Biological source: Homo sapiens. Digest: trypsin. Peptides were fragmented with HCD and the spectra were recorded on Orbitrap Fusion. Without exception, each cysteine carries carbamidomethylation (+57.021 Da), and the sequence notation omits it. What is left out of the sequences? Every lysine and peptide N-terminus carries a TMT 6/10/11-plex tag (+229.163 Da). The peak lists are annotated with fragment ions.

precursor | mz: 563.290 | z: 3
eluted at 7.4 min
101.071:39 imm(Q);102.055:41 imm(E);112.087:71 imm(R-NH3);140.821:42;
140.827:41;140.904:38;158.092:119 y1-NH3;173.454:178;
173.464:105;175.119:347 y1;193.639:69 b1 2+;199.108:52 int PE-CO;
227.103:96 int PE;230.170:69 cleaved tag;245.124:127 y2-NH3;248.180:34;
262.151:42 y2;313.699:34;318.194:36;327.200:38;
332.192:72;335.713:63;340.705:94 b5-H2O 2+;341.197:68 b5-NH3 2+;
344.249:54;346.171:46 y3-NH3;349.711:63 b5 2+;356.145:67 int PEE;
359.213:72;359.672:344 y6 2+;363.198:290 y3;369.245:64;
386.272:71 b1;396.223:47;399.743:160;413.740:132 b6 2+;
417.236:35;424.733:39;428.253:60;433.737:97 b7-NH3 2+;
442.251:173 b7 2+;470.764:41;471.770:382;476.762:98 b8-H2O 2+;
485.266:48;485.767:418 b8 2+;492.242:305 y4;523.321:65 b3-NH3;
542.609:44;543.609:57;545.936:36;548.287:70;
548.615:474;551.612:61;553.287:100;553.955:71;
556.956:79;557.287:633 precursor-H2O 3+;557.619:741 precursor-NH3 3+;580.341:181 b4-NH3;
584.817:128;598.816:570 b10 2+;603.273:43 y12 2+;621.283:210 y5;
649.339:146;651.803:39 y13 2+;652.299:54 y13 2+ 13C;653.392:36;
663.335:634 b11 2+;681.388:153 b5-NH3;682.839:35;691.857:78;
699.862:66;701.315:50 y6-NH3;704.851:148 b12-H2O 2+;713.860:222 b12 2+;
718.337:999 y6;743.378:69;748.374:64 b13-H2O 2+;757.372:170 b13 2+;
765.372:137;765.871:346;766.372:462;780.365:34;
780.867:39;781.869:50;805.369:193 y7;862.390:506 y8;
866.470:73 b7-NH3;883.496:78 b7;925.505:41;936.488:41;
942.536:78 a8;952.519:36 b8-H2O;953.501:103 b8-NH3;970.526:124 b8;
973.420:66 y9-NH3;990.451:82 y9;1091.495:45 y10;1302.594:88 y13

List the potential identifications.
RPGGTQGSPEETSR [almost certain, 99%]

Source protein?
Transmembrane protein 143 (TMEM143, Q96AN5), residues 379 to 392.

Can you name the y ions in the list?
y1, y2, y3, y4, y5, y6, y7, y8, y9, y10, y12 and y13.